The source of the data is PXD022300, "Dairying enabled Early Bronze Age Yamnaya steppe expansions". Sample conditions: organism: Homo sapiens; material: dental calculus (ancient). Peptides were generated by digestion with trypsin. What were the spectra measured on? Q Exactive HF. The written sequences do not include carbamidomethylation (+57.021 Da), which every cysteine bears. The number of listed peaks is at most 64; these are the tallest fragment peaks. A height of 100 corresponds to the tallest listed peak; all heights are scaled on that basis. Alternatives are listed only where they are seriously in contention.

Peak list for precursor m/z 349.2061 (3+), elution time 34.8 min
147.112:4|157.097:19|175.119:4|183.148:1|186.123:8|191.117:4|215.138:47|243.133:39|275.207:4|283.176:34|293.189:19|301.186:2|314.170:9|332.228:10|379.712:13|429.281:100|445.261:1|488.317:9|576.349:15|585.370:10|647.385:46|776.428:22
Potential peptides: {"GVLEAFPGKK": "99%"}
Modified residues: none
Error: -0.3 ppm
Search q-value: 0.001
Observed mass: 1044.596 Da
Peak assignments: {"y1": 147.112, "b2": 157.097, "int. GK": 186.123, "int. LE-CO": 215.138, "int. LE": 243.133, "y2": 275.207, "int. PGK": 283.176, "int. LEA": 314.170, "y3": 332.228, "y7-H2O^2+": 379.712, "y4": 429.281, "y8^2+": 445.261, "y5": 576.349, "y6": 647.385, "y7": 776.428}